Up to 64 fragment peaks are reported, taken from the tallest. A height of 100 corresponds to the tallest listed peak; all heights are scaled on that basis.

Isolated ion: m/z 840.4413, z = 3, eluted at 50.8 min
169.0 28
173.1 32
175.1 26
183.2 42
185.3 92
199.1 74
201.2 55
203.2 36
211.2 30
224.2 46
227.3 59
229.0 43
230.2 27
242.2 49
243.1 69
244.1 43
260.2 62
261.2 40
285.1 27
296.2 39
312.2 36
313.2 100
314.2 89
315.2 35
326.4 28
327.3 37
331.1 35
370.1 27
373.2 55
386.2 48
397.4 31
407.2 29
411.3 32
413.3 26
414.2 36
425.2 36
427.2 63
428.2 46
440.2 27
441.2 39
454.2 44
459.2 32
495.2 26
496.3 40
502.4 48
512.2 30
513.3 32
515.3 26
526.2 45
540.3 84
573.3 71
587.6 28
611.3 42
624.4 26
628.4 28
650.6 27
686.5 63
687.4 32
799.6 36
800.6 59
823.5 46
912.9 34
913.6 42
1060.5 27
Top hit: ASTAQDDVTGDGTTSTVLIIAELLK
Confidence: 0.90
Chemical formula: C107H183N27O42 | Error: +0.3 ppm | Bonds covered: 8 of 24 | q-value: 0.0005 | Protein: T-complex protein 1 subunit zeta (LOC551295, A0A7M7ML72) | Location: 80-104 | Order taken from the database: A1-A4, D6-L18, L24-K25
Marked peaks: 260.2 is y2 | 313.2 is b4-H2O | 331.1 is b4 | 373.2 is y3 | 459.2 is b5 | 502.4 is y4 | 573.3 is y5 | 686.5 is y6 | 687.4 is y6 isotope | 799.6 is y7

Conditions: Organism(s): Apis mellifera. Recorded for this sample: material: hemocytes; extract: cell-surface tryptic shaving peptides. For digestion, trypsin was used. Acquisition details: instrument Orbitrap Exploris 240, fragmentation HCD. The fragment scans are low resolution (about ±0.5 m/z).